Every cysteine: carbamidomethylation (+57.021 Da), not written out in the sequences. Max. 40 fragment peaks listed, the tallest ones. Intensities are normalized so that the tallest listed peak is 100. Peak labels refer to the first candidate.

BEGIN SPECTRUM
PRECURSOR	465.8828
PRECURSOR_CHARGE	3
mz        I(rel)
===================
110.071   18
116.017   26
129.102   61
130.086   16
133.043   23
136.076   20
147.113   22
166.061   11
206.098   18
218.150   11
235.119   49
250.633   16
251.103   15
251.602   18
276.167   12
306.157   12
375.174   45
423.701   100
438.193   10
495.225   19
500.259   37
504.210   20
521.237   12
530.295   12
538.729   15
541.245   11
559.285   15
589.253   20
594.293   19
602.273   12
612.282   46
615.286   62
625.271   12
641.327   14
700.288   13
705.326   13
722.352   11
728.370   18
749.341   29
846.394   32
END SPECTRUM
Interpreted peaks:
276.17  y2
500.26  y4
250.63  y4²⁺
615.29  y5
728.37  y6
495.23  y8²⁺
521.24  b4
625.27  y10-H2O²⁺
504.21  b4-NH3
375.17  internal NM[+15.9949]I
110.07  H immonium
136.08  Y immonium
Interpretation: KDYNM[+15.9949]IDSHTR
Est. probability: 99%

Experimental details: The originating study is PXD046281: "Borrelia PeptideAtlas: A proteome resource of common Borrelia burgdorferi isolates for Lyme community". Taxonomy: Borreliella burgdorferi. Sample details: run type: fraction series; strain: B31-5A4; extract: total proteome, high pH reversed-phase fractionation; fraction: fraction 10.